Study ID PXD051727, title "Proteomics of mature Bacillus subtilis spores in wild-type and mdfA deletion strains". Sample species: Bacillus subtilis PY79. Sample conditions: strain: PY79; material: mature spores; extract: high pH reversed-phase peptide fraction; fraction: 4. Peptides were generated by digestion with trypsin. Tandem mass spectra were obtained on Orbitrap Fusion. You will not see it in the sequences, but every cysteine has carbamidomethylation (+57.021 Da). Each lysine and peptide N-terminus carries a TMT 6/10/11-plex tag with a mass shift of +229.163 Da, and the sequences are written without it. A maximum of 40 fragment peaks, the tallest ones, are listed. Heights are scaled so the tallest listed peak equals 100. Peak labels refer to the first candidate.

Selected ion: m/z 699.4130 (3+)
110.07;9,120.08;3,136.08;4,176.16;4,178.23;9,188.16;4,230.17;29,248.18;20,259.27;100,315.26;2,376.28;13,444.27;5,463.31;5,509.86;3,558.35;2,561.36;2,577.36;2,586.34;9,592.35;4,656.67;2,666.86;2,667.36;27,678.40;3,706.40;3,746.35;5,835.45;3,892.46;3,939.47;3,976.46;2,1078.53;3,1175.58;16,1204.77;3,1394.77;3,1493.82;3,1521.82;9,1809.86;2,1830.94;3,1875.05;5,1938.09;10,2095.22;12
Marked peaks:
imm. F: 120.08
intact tag: 230.17
y1: 376.28
b2: 444.27
y5²⁺: 509.86
b6: 892.46
b8: 1078.53
y7: 1204.77
Match: VDVSFDADKVSVK (fairly high)
Modified residues: only the fixed ones
Calculated monoisotopic mass: 2095.2134 Da
Mass error: +1.8 ppm
Bonds covered: 4 of 12
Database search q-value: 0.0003
Protein's organism: Bacillus subtilis
Measured neutral mass: 2095.217 Da
Residues whose order the peaks leave open: V1-D2, V3-D6, A7-D8, K9-V12